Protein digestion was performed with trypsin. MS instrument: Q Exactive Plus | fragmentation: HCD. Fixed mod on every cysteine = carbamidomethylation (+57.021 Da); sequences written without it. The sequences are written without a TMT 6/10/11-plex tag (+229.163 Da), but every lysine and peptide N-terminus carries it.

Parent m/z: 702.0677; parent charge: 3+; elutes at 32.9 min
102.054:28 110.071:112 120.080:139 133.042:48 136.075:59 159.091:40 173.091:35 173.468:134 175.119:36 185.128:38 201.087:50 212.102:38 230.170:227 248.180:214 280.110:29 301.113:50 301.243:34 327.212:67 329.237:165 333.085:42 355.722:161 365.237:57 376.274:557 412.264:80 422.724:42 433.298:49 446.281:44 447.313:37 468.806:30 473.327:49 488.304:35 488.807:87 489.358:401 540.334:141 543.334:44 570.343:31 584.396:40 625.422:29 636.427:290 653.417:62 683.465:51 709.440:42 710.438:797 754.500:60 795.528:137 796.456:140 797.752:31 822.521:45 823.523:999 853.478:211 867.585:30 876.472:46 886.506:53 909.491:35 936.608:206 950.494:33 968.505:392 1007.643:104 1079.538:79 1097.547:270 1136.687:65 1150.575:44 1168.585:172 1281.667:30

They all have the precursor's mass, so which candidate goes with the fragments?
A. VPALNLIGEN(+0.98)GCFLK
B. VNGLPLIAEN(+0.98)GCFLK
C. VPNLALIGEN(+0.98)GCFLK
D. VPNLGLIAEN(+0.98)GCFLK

Pick D, VPNLGLIAEN(+0.98)GCFLK.

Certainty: confident
Peaks accounted for:
102.05  E immonium
120.08  F immonium
133.04  C(cam) immonium
173.09  AE-CO internal
185.13  IA internal
201.09  AE internal
212.10  PN internal
230.17  intact tag
301.24  a1+
329.24  b1+
333.09  N(+0.98)GC internal
376.27  y1+
489.36  y2+
540.33  b3+
625.42  a4+
636.43  y3+
653.42  b4+
710.44  b5+
795.53  a6+
796.46  y4+
823.52  b6+
853.48  y5+
936.61  b7+
968.51  y6+
1007.64  b8+
1079.54  y7-H2O+
1097.55  y7+
1136.69  b9+
1150.58  y8-H2O+
1168.59  y8+
1281.67  y9+